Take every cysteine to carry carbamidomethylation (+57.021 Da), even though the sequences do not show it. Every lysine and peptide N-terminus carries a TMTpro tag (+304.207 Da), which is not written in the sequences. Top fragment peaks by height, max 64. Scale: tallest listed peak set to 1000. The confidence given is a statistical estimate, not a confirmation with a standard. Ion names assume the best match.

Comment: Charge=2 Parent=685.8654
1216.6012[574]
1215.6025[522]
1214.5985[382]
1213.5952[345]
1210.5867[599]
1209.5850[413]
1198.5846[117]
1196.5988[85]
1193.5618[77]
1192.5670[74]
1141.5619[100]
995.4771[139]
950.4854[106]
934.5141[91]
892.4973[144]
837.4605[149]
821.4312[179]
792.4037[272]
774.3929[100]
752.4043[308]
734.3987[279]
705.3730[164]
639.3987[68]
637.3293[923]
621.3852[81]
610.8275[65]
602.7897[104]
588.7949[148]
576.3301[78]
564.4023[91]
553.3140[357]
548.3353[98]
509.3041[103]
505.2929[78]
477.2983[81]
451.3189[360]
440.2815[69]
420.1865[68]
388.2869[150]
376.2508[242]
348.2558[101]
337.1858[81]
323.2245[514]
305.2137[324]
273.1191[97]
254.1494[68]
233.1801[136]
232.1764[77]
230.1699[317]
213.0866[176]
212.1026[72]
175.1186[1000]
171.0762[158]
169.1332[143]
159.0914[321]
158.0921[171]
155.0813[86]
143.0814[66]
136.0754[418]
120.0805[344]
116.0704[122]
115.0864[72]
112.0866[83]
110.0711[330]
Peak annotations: y1 +R (175.1186); y5 (637.3293); y9 (995.4771); b1 +A (376.2508); b2 +T (477.2983); b3 +A (548.3353); b5 +AD (734.3987); b6 +S (821.4312); b7 +L (934.5141); b9 +FD (1196.5988); y1-17 (158.0921); y2-17 (273.1191); y3-17 (420.1865); a1 (348.2558); Imm-R-17 (112.0866); Imm-F (120.0805); cleaved tag (305.2137)
ID: ATAADSLFDR
Estimated confidence: 0.99
Modifications: only the fixed ones
Molecular formula: C53[13C]7H96N14[15N]2O20
Error: +0.0 ppm
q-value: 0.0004
Protein match: DENN domain-containing protein 4C (DENND4C, Q5VZ89)
Residues: 592-601
Measured neutral mass: 1369.716 Da
Residues the ladder does not order: A4-D5, F8-D9

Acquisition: Species sampled: Homo sapiens. The protease used was trypsin. Setup: Orbitrap Exploris 480, HCD.